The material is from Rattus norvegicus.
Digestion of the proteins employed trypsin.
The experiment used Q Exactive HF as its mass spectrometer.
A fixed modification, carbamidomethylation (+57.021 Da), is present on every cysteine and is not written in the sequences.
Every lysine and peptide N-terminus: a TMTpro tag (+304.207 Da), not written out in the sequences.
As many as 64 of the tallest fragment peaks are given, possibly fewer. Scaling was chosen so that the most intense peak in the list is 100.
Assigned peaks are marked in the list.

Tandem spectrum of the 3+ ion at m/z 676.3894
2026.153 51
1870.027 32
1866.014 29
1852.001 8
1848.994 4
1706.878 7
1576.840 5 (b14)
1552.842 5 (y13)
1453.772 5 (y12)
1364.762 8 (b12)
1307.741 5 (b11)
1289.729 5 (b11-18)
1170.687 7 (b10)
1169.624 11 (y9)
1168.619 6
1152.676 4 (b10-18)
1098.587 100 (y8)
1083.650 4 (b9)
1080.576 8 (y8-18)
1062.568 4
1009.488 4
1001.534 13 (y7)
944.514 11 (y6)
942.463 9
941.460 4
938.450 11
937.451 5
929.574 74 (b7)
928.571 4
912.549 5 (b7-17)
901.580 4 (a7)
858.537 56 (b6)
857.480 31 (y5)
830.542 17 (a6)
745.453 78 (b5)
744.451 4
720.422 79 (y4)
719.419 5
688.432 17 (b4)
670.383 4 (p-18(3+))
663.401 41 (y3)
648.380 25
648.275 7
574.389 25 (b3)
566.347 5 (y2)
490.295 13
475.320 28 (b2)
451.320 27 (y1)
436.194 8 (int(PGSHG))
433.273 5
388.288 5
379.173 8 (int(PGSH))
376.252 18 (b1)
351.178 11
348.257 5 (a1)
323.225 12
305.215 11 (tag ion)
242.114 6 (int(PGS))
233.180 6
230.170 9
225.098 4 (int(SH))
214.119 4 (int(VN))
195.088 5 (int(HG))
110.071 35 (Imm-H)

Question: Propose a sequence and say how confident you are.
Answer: {"AVVNGLAPGSHGPDK": "firm"}